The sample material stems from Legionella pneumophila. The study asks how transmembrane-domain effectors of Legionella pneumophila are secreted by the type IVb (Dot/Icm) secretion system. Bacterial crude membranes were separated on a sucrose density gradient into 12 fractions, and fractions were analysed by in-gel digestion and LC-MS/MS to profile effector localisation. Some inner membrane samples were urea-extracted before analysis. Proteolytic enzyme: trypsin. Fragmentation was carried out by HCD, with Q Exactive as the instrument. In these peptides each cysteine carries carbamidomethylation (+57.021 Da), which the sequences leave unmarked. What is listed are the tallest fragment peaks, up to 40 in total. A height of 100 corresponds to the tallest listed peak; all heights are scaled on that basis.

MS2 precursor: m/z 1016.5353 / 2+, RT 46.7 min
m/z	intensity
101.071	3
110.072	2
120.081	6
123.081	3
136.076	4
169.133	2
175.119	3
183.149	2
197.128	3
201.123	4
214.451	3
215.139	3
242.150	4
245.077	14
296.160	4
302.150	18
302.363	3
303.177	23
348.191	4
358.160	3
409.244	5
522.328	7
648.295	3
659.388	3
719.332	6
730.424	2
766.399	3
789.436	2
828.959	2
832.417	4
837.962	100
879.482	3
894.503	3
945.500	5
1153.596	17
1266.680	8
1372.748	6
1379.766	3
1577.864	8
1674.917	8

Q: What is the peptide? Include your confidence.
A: DEIPPTLIHALIATEDQR (99%)

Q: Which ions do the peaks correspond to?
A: immonium Q at 101.071 | immonium H at 110.072 | y1 at 175.119 | int. TL-H2O at 197.128 | int. TL at 215.139 | b2 at 245.077 | int. PPT at 296.160 | y2 at 303.177 | b3 at 358.160 | int. IPPT at 409.244 | int. PPTLI at 522.328 | y5 at 648.295 | int. PPTLIH at 659.388 | y6 at 719.332 | b7 at 766.399 | y14^2+ at 789.436 | y15-H2O^2+ at 828.959 | y7 at 832.417 | y15^2+ at 837.962 | b8 at 879.482 | y16^2+ at 894.503 | y8 at 945.500 | y10 at 1153.596 | y11 at 1266.680 | y12 at 1379.766 | y14 at 1577.864 | y15 at 1674.917

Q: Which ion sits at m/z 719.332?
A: What appears at m/z 719.332 is y6, namely the last 6 residues (ATEDQR), charge 1+.

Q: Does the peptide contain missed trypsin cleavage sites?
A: Zero.

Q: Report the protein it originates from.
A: Penicillin-binding protein 1A (mrcA, A0A378K646), residues 76 to 93 (not unique: other genes encoding it, 5).